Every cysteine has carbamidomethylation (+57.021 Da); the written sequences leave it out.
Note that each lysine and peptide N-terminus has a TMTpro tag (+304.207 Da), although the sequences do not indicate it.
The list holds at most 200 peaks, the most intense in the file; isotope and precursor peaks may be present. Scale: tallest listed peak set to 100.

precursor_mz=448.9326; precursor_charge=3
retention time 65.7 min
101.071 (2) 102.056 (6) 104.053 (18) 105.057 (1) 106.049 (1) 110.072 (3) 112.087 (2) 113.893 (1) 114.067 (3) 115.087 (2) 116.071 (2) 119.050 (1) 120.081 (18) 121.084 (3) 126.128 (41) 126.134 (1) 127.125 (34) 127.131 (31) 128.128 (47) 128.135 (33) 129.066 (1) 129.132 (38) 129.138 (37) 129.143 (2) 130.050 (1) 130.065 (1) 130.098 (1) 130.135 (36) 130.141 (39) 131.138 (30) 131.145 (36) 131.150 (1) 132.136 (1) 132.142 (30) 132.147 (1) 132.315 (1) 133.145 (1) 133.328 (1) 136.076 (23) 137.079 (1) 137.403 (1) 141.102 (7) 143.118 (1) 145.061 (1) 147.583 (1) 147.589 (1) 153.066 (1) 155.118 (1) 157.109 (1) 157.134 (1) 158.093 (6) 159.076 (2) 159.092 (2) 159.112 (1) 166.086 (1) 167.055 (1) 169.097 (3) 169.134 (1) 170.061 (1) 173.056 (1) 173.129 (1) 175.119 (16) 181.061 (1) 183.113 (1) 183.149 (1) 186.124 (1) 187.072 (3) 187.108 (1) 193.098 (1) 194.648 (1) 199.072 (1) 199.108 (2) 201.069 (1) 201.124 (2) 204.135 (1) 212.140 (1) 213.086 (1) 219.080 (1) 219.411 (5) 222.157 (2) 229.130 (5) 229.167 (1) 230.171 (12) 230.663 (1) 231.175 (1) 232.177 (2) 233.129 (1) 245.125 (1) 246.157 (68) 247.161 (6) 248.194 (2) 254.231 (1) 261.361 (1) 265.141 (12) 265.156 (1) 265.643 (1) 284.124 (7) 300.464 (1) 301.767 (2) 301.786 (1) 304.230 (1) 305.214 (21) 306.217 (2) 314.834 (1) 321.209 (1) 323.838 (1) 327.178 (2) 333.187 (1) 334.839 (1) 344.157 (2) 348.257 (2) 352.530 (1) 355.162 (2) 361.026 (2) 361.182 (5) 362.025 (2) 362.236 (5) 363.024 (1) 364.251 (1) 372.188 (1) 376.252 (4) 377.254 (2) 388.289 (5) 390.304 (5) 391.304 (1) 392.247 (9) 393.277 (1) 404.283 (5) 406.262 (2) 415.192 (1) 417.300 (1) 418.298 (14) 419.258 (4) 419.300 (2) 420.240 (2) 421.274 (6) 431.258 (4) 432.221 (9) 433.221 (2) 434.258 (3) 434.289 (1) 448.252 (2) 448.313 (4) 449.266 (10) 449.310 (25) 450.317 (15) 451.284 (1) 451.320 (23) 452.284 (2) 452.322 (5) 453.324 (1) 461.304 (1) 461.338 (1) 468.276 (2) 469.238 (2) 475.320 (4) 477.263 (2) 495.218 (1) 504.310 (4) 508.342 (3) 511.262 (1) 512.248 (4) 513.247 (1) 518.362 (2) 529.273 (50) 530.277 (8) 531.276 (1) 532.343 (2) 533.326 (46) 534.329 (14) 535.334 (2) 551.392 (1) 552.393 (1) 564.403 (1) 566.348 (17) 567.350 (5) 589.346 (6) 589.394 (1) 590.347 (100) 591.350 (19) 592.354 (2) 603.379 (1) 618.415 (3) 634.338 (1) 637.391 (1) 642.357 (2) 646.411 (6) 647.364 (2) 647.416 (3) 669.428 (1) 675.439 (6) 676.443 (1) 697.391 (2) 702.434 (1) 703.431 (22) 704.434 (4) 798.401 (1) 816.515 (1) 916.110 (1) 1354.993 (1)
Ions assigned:
y1 +R: 175.119
y2 +A: 246.157
y3 +D: 361.182
y4 +A: 432.221
y5 +P: 529.273
y5(2+): 265.141
y6 +I: 642.357
b1 +L: 418.298
b2 +G: 475.320
b3 +D: 590.347
b4 +I: 703.431
b5 +I: 816.515
y1-18: 157.109
y1-17: 158.093
y2-17: 229.130
y3-17: 344.157
y4-17: 415.192
y5-18: 511.262
y5-17: 512.248
a1: 390.304
a4: 675.439
int. PA-28: 141.102
int. GD-28: 145.061
int. AD-28: 159.076
int. PA: 169.097
int. GD: 173.056
int. AD: 187.072
int. PAD: 284.124
int. PADA: 355.162
imm R-17: 112.087
tag ion: 305.214
tag reporter: 126.128
tag reporter: 126.134
tag reporter: 127.125
tag reporter: 127.131
tag reporter: 128.128
tag reporter: 128.135
tag reporter: 129.132
tag reporter: 129.138
tag reporter: 129.143
tag reporter: 130.135
tag reporter: 130.141
tag reporter: 131.138
tag reporter: 131.145
tag reporter: 131.150
tag reporter: 132.136
tag reporter: 132.142
tag reporter: 132.147
tag reporter: 133.145
y2 M+1: 247.161
y5(2+) M+1: 265.643
tag ion M+1: 306.217
a1 M+1: 391.304
b1 M+1: 419.300
y4 M+1: 433.221
y5-17 M+1: 513.247
y5 M+1: 530.277
y5 M+2: 531.276
b3 M+1: 591.350
b3 M+2: 592.354
a4 M+1: 676.443
b4 M+1: 704.434
Rank 1: LGDIIPADAR 99%
Chemical formula: C53[13C]7H102N14[15N]2O18; Theoretical neutral mass: 1343.7734 Da; Matched intensity: 66%; Backbone bonds with an ion: 9 of 9

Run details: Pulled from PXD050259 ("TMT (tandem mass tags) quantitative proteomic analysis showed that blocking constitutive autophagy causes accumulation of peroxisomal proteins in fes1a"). Sample source (organism): Arabidopsis thaliana. The sample: material: seedlings; medium: MS solid medium. Proteins were proteolysed with trypsin. The measurements used Q Exactive HF as the mass spectrometer and HCD for fragmentation.